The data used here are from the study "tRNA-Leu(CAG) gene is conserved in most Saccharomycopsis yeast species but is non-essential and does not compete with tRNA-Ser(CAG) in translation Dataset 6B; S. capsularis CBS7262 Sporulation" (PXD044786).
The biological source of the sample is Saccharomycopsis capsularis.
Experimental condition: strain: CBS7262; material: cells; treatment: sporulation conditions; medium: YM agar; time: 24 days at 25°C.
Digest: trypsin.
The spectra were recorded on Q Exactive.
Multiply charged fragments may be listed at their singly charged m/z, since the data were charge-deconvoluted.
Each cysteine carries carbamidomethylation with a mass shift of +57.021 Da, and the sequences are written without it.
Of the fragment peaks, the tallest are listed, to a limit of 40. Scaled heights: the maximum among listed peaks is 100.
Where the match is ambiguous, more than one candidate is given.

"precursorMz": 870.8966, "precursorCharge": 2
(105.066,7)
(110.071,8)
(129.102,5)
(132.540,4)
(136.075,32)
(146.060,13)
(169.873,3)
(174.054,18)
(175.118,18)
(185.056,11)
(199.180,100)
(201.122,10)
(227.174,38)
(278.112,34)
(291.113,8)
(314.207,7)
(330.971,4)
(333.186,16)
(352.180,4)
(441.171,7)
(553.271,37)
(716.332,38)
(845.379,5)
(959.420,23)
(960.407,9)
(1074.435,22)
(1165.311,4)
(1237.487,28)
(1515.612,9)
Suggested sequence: LFGWYDNEYGYSAR - high, 90%
PTMs: none
Formula: C82H105N19O24
Theoretical neutral mass: 1739.7580 Da
Precursor mass error: +11.9 ppm
Intensity explained: 37%
From protein: Glyceraldehyde-3-phosphate dehydrogenase (DASC09_009090, A0AAV5QGU4)
Measured neutral mass: 1739.779 Da
Identified fragments:
(105.066,7) none
(110.071,8) none
(129.102,5) none
(132.540,4) none
(136.075,32) Imm-Y
(146.060,13) none
(169.873,3) none
(174.054,18) none
(175.118,18) y1
(185.056,11) none
(199.180,100) none
(201.122,10) none
(227.174,38) none
(278.112,34) none
(291.113,8) none
(314.207,7) none
(330.971,4) none
(333.186,16) y3
(352.180,4) none
(441.171,7) none
(553.271,37) y5
(716.332,38) y6
(845.379,5) y7
(959.420,23) y8
(960.407,9) none
(1074.435,22) y9
(1165.311,4) none
(1237.487,28) none
(1515.612,9) none